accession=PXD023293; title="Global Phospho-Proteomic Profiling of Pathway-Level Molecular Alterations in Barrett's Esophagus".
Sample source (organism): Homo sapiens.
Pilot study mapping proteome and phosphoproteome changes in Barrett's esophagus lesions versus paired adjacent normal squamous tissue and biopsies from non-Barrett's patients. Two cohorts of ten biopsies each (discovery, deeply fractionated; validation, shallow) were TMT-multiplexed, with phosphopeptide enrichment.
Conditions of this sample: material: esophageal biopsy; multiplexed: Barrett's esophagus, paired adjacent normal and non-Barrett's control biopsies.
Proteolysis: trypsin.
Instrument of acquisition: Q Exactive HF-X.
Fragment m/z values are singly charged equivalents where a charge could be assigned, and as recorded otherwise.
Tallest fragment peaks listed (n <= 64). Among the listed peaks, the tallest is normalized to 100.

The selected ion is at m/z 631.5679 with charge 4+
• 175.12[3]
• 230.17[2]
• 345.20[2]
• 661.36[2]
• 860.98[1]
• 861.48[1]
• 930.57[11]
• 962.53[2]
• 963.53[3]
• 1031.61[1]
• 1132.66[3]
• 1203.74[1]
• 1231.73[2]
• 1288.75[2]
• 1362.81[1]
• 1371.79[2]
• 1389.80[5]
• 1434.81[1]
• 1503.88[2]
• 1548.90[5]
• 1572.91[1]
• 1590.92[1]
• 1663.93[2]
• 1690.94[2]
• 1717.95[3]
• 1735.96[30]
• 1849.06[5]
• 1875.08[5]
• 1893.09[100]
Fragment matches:
175.12: y1
230.17: cleaved tag
Match: [+229.1629]-VLEAC[+57.0215]SIAC[+57.0215]NK[+229.1629]NTC[+57.0215]PGDR (0.60)
Observed mass: 2522.242 Da